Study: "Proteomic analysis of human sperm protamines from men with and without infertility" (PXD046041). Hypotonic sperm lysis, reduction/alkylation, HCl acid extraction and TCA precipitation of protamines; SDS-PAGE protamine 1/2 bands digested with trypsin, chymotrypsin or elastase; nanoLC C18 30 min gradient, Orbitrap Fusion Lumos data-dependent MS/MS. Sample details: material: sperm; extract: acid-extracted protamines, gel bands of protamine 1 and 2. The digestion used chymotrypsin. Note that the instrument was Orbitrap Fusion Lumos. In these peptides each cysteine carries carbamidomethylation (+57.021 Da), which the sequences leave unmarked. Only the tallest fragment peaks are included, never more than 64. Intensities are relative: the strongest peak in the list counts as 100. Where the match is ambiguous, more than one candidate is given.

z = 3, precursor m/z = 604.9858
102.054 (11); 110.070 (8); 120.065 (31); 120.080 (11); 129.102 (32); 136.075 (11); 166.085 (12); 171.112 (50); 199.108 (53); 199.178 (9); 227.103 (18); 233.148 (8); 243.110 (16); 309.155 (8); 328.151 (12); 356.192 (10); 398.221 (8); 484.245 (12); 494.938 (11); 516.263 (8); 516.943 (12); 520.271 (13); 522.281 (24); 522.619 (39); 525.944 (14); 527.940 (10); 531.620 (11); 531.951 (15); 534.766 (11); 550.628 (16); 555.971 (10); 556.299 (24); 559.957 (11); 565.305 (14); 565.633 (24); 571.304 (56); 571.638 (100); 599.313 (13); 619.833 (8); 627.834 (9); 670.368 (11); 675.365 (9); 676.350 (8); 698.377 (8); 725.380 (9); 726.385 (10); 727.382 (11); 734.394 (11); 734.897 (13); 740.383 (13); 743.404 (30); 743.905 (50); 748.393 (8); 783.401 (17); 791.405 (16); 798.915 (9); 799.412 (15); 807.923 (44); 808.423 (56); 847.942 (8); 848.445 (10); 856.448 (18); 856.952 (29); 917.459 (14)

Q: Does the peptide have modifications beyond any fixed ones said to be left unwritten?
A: No, none to report.

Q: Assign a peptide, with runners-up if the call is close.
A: TPEGERLIGDAAKNQLT (prob. 99%)

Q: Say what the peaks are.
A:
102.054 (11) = y1-H2O; 110.070 (8) = ?; 120.065 (31) = y1; 120.080 (11) = ?; 129.102 (32) = ?; 136.075 (11) = ?; 166.085 (12) = ?; 171.112 (50) = a2; 199.108 (53) = b2; 199.178 (9) = ?; 227.103 (18) = ?; 233.148 (8) = y2; 243.110 (16) = ?; 309.155 (8) = ?; 328.151 (12) = b3; 356.192 (10) = internal NQL; 398.221 (8) = ?; 484.245 (12) = ?; 494.938 (11) = ?; 516.263 (8) = ?; 516.943 (12) = ?; 520.271 (13) = ?; 522.281 (24) = ?; 522.619 (39) = ?; 525.944 (14) = ?; 527.940 (10) = ?; 531.620 (11) = ?; 531.951 (15) = ?; 534.766 (11) = b10(2+); 550.628 (16) = ?; 555.971 (10) = ?; 556.299 (24) = ?; 559.957 (11) = ?; 565.305 (14) = ?; 565.633 (24) = ?; 571.304 (56) = y16(3+); 571.638 (100) = y16(3+) isotope; 599.313 (13) = precursor-NH3(3+); 619.833 (8) = ?; 627.834 (9) = ?; 670.368 (11) = ?; 675.365 (9) = ?; 676.350 (8) = ?; 698.377 (8) = ?; 725.380 (9) = ?; 726.385 (10) = ?; 727.382 (11) = ?; 734.394 (11) = y14-H2O(2+); 734.897 (13) = y14-NH3(2+); 740.383 (13) = ?; 743.404 (30) = y14(2+); 743.905 (50) = y14(2+) isotope; 748.393 (8) = ?; 783.401 (17) = b7; 791.405 (16) = ?; 798.915 (9) = y15-H2O(2+); 799.412 (15) = y15-NH3(2+); 807.923 (44) = y15(2+); 808.423 (56) = y15(2+) isotope; 847.942 (8) = y16-NH3(2+); 848.445 (10) = y16-NH3(2+) isotope; 856.448 (18) = y16(2+); 856.952 (29) = y16(2+) isotope; 917.459 (14) = y9